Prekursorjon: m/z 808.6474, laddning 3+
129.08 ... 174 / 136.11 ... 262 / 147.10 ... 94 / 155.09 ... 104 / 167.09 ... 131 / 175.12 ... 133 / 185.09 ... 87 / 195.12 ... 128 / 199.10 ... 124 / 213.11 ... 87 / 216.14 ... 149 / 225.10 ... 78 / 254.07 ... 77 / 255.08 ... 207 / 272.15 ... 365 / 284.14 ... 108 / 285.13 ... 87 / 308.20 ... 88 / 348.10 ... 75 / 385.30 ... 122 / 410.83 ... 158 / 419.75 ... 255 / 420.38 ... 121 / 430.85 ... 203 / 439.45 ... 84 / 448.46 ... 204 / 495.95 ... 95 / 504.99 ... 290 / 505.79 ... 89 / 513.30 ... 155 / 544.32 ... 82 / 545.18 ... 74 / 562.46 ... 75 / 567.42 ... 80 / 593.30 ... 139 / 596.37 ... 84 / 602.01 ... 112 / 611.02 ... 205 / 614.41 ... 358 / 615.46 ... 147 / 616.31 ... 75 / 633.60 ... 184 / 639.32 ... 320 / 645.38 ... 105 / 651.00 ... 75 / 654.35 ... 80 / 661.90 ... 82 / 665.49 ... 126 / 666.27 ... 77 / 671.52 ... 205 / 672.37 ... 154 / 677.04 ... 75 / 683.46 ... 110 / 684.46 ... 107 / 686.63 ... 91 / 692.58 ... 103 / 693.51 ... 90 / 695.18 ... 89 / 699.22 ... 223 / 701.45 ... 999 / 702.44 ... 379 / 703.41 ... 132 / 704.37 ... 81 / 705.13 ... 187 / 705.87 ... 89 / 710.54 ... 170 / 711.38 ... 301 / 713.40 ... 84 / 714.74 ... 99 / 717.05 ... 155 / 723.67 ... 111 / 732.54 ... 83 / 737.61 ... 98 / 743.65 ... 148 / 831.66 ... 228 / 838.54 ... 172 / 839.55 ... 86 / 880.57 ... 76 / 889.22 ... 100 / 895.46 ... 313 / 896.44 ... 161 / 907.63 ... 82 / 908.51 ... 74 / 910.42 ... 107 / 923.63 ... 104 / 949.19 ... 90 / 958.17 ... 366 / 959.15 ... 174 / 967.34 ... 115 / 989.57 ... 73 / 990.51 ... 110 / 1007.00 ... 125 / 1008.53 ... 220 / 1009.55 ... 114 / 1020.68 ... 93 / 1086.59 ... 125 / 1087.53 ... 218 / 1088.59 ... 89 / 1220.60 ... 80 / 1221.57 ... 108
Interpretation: TNS[Phospho]S[Phospho]DSERS[Phospho]PDLGHSTQIPR
Estimated confidence: 0.85
Could also be: TNS[Phospho]S[Phospho]DS[Phospho]ERSPDLGHSTQIPR (prob. 0.10)
Too few site-determining ions to place the modification firmly.
Calculated monoisotopic mass: 2422.9193 Da | Precursor mass error: +0.4 ppm | Bonds covered: 13 of 19 | Protein match: Phosphofurin acidic cluster sorting protein 1 (Pacs1, Q8K212) | Position in protein: 524-543 | Precursor neutral mass: 2422.920 Da | Order not shown by the fragments: T1-N2, S3-D5, S6-S9
Fragment ions for the first candidate: 701.45 [y6+]; 702.44 [y6+ isotope]; 272.15 [y2+]; 614.41 [y5+]; 895.46 [y8+]; 504.99 [y9++]; 419.75 [y7++]; 1008.53 [y9+]; 611.02 [y11++]; 838.54 [y7+]; 896.44 [y8+ isotope]; 513.30 [y4+]; 216.14 [b2+]; 615.46 [y5+ isotope]; 175.12 [y1+]; 199.10 [b2-NH3+]; 385.30 [y3+]; 1009.55 [y9+ isotope]; 645.38 [y12-H3PO4++]; 839.55 [y7+ isotope]; 596.37 [y5-H2O+]; 1220.60 [y11+]; 654.35 [b6-H3PO4+]; 880.57 [y15++]; 651.00 [b10++]; 562.46 [y10++]

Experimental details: The biological source of the sample is Mus musculus. What were the spectra measured on? Orbitrap Fusion Lumos. Fragment masses are of low resolution, good to about 0.5 m/z.